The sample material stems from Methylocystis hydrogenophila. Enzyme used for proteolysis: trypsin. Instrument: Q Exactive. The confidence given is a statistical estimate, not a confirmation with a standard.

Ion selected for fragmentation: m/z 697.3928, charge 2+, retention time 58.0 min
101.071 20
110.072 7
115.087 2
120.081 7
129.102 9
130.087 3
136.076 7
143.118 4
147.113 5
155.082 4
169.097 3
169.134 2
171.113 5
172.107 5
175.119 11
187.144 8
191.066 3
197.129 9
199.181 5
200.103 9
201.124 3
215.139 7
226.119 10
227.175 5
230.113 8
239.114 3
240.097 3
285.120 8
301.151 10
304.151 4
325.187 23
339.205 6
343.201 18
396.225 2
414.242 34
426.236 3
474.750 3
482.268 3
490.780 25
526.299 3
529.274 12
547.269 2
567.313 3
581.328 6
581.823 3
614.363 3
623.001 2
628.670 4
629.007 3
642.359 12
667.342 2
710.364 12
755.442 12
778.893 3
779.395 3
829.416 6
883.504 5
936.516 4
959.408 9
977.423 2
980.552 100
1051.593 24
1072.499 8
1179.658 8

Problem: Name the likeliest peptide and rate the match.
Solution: LTQAPQLLDAPAR
Confidence: very high, 99%

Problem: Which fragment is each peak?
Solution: 101.07 -> immonium Q | 169.10 -> internal AP | 172.11 -> internal QA-CO | 175.12 -> y1 | 187.14 -> a2 | 197.13 -> b2-H2O | 199.18 -> internal LL-CO | 200.10 -> internal QA | 215.14 -> b2 | 226.12 -> internal PQ | 227.18 -> internal LL | 230.11 -> internal TQ | 301.15 -> internal TQA | 325.19 -> b3-H2O | 339.21 -> internal PQL | 343.20 -> b3 | 396.23 -> b4-H2O | 414.24 -> b4 | 482.27 -> y9-NH3^2+ | 490.78 -> y9^2+ | 526.30 -> y10^2+ | 529.27 -> y5 | 567.31 -> internal PQLLD | 581.33 -> y11-H2O^2+ | 581.82 -> y11-NH3^2+ | 642.36 -> y6 | 755.44 -> y7 | 883.50 -> y8 | 980.55 -> b9 | 1051.59 -> b10 | 1179.66 -> y11

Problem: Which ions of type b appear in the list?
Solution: b2, b3, b4, b9 and b10.

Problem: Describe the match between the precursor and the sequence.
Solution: The expected m/z is 697.3935, making the error -1.1 ppm.